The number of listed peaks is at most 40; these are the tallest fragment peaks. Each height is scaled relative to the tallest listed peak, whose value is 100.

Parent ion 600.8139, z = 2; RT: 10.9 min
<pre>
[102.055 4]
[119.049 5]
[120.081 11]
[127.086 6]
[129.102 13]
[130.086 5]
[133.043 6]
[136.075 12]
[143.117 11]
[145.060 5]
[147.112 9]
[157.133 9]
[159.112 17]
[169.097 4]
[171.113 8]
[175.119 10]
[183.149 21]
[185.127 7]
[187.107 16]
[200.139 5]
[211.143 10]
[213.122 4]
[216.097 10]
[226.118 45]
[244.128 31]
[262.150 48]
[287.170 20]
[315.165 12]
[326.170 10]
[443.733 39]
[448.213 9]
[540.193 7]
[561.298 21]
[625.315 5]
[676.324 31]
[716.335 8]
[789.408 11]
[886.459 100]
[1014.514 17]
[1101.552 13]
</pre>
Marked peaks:
175.12 y1 +R
262.15 y2 +S
448.21 y4 +AD
561.30 y5 +L
676.32 y6 +D
789.41 y7 +I
886.46 y8 +P
443.73 y8^2
1014.51 y10 +GA
1101.55 y11 +S
187.11 b2 +VS
244.13 b3 +G
315.17 b4 +A
169.10 b2-H2O
226.12 b3-H2O
159.11 a2
287.17 a4
145.06 int SG
157.13 int LA-CO
183.15 int PI-CO
185.13 int LA
211.14 int PI
216.10 int SGA
326.17 int PID
625.32 int PIDLAD
Leading candidate: VSGAPIDLADSR
Confidence: 0.99
Other contenders: none
Modifications: none | Precursor mass error: -1.1 ppm | Bonds covered: 10 of 11 | Termini: one end was not made by the enzyme

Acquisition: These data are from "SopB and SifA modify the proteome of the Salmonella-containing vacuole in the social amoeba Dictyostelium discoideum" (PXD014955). The study covers Dictyostelium discoideum and Salmonella enterica subsp. enterica serovar Typhimurium str. 14028S. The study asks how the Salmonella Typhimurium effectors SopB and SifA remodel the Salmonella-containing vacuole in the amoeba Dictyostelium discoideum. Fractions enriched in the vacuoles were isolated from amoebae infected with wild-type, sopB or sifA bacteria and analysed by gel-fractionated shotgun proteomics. The sample: fraction: gel slice 6. Proteolysis: trypsin. Note that the data were acquired on Q Exactive with HCD fragmentation.